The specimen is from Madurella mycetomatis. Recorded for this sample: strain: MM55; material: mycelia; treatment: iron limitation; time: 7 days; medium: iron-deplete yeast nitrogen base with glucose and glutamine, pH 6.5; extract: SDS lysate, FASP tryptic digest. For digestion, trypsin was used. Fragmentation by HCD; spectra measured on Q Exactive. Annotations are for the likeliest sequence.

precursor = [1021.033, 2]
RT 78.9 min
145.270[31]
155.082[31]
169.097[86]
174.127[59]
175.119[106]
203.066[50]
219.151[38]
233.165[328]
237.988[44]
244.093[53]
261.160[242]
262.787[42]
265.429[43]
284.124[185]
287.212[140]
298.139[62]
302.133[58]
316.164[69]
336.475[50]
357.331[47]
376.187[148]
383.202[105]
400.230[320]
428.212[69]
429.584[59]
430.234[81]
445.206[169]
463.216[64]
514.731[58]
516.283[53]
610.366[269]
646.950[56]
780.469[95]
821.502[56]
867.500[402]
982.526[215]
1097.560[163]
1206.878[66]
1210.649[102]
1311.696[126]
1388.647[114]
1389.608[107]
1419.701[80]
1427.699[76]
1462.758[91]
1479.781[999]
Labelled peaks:
internal PG: 155.08
internal PA: 169.10
y1: 175.12
internal DS: 203.07
a2: 233.17
b2: 261.16
internal DSV-H2O: 284.12
internal DSV: 302.13
b3: 376.19
y4-NH3: 383.20
y4: 400.23
b4-H2O: 445.21
b4: 463.22
y6: 610.37
y8: 780.47
y9: 867.50
y10: 982.53
y11: 1097.56
y12: 1210.65
y13: 1311.70
y15-NH3: 1462.76
y15: 1479.78
Rank 1: FLDSVPATLDDSGLPIPGAR
Estimated probability: 99%
Molecular formula: C91H145N23O30
Intensity explained: 74%
Bond coverage: 13 of 19
Measured neutral mass: 2040.051 Da